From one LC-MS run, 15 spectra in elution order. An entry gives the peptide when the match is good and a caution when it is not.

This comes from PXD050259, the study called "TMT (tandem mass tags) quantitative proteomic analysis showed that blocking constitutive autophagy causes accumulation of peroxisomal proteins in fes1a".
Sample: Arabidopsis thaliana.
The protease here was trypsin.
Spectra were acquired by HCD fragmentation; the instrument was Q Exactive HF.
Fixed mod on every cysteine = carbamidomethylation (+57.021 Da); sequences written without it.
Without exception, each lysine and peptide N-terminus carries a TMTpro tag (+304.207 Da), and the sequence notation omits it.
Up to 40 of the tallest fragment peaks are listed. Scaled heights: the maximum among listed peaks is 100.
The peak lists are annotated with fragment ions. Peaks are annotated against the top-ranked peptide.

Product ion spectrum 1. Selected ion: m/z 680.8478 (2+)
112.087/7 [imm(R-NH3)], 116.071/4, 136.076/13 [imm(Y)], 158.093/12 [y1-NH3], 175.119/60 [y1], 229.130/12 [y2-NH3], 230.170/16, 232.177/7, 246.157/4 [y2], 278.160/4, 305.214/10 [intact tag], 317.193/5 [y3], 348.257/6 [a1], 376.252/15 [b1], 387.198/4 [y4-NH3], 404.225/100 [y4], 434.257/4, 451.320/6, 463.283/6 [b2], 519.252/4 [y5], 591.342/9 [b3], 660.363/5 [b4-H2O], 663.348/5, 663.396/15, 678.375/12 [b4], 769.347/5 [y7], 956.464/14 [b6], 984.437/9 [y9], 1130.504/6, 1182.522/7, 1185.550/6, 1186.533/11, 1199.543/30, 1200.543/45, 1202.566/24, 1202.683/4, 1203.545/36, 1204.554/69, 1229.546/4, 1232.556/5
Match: ASQSYDSAAR isolated at M+1 (0.99)
Intensity explained: 50%
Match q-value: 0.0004
Order taken from the database: none

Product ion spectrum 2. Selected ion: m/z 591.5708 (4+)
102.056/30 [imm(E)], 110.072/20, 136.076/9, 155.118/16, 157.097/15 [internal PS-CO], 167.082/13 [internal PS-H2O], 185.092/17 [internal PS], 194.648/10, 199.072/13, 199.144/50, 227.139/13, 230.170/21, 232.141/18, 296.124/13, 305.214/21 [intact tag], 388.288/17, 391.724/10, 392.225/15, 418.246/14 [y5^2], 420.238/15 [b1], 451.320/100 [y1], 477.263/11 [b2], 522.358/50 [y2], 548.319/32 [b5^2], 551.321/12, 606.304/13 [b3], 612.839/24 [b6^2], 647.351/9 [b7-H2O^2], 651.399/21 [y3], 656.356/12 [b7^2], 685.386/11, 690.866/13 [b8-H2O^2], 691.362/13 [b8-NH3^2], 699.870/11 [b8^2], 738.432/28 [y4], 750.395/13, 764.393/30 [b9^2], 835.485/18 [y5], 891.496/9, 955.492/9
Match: DGEGKESSEPSEAK isolated at M+1 (0.99)
Intensity explained: 65%
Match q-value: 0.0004
Order taken from the database: G4-K5

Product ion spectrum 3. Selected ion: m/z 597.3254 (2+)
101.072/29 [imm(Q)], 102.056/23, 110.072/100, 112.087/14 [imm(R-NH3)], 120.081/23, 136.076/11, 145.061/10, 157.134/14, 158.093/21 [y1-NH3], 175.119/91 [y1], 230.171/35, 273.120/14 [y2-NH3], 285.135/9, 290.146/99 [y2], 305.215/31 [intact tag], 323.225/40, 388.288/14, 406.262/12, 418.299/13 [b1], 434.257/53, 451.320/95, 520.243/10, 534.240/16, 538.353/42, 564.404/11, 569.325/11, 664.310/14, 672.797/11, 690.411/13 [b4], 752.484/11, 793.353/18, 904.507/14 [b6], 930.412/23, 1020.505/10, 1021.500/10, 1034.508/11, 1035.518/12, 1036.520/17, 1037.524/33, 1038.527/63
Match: LSGQVDDR (0.98)
Intensity explained: 31%
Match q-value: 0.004
Order taken from the database: S2-Q4, V5-D6

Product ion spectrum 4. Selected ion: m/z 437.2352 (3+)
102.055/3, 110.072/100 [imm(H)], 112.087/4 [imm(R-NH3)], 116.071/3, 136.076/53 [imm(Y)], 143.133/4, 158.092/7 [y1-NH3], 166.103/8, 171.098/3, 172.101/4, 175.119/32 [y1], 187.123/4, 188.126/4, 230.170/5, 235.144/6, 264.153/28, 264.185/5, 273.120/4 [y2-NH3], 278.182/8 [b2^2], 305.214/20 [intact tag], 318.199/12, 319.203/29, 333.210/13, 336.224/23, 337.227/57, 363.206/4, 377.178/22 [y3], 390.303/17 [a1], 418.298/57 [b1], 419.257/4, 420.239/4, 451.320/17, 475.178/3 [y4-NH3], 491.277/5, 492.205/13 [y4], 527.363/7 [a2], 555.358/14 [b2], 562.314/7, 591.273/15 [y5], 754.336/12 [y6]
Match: LHYVDSDR isolated at M+1 (0.99)
Intensity explained: 61%
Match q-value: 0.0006
Order taken from the database: S6-D7

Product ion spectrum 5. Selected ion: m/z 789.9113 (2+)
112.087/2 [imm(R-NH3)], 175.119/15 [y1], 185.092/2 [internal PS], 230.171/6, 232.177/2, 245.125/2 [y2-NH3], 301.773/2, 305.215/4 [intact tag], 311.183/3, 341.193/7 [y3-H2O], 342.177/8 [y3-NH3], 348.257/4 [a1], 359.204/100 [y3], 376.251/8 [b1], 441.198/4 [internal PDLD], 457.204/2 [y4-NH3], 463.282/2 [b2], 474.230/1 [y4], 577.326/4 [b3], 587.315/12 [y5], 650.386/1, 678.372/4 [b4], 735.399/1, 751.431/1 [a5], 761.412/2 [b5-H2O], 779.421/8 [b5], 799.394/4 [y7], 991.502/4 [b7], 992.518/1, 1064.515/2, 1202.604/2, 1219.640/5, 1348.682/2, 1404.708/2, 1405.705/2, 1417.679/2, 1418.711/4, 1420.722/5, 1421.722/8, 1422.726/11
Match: ASNTTPDLDPSR isolated at M+1 (0.99)
Intensity explained: 76%
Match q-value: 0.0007
Order taken from the database: P6-D7, P10-S11

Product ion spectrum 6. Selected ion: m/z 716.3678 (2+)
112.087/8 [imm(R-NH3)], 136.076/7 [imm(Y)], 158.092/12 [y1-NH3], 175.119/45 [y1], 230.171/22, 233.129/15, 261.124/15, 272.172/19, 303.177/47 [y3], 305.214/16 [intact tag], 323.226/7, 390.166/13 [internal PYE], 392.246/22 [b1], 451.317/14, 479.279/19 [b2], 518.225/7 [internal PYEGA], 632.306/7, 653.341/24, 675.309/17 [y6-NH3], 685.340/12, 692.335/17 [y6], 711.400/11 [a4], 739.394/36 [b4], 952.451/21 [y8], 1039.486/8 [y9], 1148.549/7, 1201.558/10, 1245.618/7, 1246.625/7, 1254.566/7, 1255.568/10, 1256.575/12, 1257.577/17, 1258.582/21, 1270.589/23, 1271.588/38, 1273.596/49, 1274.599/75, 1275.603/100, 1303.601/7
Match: SSPYPYEGAR isolated at M+1 (0.99)
Intensity explained: 37%
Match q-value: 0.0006
Order taken from the database: P3-Y4, P5-E7, G8-A9

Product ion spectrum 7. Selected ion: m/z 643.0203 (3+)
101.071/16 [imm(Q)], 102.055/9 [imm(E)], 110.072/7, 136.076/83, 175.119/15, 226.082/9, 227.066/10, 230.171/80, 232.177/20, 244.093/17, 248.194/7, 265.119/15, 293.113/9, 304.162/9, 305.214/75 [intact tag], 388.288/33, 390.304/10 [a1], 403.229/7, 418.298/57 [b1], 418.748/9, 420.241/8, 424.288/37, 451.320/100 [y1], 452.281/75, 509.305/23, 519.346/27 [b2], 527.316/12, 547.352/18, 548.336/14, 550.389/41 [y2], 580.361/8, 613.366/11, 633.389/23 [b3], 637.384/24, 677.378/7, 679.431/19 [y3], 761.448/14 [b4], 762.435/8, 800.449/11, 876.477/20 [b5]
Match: LTNQDQDQEVK isolated at M+1 (0.99)
Intensity explained: 41%
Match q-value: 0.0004
Order taken from the database: Q6-Q8

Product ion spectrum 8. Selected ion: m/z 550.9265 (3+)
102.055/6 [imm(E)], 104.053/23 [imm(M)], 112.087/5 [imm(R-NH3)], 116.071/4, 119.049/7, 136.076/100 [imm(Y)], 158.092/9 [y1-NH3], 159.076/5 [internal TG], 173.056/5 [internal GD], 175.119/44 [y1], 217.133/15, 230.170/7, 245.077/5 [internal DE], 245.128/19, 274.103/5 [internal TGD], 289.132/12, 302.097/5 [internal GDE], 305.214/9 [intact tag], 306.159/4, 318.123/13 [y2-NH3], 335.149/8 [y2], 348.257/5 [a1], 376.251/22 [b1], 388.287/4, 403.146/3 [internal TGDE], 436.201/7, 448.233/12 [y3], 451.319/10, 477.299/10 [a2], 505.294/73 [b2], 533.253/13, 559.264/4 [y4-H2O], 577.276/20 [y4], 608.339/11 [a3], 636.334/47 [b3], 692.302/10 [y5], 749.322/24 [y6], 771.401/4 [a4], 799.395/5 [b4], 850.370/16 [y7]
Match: AEMYTGDEICR isolated at M+2 (0.99)
Intensity explained: 83%
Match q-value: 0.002
Order taken from the database: none

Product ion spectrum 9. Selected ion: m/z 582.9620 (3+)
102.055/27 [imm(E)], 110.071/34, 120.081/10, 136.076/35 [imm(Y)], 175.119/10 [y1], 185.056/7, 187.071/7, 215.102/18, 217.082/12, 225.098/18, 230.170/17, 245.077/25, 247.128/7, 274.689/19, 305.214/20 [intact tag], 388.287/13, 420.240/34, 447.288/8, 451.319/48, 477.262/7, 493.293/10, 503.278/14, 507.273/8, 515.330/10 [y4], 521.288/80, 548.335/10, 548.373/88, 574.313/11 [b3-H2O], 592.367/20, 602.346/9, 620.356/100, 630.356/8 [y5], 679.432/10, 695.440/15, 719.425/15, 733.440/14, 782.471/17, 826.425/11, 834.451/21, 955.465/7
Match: GETM(ox)YDVDLVQR isolated at M+1 (0.50)

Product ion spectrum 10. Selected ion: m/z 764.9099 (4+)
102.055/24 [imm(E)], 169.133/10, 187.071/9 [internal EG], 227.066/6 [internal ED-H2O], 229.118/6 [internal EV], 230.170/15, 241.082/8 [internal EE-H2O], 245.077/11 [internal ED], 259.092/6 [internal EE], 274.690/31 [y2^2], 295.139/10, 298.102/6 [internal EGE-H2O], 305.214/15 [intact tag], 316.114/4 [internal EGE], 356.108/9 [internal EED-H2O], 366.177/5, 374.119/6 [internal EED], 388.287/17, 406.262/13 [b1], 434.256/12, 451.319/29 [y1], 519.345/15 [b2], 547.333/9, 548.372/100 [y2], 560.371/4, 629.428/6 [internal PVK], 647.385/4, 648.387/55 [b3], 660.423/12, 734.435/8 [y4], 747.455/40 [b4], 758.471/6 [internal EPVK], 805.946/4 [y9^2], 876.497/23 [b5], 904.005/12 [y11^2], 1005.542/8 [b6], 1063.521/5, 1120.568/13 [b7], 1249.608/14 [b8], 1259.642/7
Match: TIEVEEDEPVKEGEEGEPK isolated at M+1 (0.99)
Intensity explained: 82%
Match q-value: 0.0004
Order taken from the database: P9-V10, K11-E15, G16-E17

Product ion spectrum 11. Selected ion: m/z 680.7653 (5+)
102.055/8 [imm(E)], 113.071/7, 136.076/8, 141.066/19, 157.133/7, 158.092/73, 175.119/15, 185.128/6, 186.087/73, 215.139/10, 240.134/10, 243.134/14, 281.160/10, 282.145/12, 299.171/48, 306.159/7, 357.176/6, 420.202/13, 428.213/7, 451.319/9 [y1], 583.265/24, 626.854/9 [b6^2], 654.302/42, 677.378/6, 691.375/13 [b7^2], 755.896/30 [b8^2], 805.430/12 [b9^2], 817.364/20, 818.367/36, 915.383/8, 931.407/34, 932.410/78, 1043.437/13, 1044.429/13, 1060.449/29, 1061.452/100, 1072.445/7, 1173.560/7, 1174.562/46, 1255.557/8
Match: AKGEEEEEVVAM(ox)EEDKSEK isolated at M+1 (0.80)

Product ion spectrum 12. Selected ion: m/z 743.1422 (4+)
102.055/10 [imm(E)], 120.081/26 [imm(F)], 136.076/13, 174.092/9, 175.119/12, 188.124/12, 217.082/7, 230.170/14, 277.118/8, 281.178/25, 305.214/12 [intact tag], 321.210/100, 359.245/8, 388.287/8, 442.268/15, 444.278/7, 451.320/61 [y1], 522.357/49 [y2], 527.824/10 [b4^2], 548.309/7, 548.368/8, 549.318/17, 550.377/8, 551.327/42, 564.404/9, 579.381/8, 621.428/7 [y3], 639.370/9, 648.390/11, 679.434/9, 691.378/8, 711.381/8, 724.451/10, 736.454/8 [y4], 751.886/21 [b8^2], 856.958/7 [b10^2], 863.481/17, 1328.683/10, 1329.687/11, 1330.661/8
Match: SETKM(ox)EDGPIGGEFEDVAK isolated at M+2 (0.90)
Intensity explained: 33%
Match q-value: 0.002
Order taken from the database: S1-K4, M5-G8, P9-I10, G11-E15

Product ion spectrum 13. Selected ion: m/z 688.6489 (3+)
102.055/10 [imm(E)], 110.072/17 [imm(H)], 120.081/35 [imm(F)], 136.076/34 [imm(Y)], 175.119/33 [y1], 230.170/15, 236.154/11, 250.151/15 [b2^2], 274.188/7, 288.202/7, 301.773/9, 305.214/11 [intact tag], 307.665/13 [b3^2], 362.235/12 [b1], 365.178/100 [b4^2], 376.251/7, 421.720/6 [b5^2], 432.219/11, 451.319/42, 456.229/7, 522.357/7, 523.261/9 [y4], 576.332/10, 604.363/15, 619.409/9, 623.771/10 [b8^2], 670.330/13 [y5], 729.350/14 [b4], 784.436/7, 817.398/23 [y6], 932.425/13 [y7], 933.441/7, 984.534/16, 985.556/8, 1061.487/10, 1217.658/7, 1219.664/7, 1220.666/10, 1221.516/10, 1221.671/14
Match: GHDDLCEDFFAYNR isolated at M+1 (0.99)
Intensity explained: 59%
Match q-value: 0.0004
Order taken from the database: C6-E7, A11-N13

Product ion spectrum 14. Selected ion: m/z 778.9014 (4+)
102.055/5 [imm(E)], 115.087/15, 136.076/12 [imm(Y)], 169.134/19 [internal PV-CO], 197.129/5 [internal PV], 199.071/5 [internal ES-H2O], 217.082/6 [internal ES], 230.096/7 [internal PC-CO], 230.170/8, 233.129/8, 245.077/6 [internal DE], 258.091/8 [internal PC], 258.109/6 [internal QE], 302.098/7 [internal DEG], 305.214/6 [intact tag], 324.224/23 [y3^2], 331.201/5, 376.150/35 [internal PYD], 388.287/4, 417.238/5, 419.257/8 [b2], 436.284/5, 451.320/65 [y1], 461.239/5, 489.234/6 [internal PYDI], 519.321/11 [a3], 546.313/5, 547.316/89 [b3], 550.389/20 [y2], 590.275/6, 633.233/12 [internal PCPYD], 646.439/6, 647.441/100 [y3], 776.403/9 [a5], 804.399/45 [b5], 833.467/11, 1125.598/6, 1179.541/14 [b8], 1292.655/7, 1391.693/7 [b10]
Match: GGQPCPYDIVQESSEVDEGIPVK isolated at M+1 (0.90)
Intensity explained: 85%
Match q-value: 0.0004
Order taken from the database: G1-G2, P4-C5, P6-D8, I9-V10, Q11-I20

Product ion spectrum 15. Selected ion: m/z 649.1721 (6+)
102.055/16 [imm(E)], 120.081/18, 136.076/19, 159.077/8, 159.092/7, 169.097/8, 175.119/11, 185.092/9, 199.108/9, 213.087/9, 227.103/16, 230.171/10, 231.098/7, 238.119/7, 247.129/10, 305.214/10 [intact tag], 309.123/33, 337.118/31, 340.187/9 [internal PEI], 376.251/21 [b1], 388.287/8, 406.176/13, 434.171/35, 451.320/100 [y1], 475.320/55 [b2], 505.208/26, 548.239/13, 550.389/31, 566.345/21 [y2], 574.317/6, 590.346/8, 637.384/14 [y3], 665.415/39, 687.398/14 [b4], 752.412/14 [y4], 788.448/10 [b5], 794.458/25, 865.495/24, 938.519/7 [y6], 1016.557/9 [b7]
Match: AVPDTLDPTPEILDEPASEVPSSSSISVDADK (0.90)
Intensity explained: 40%
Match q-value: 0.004
Order taken from the database: P3-D4, L6-D7, P8-I26, S27-V28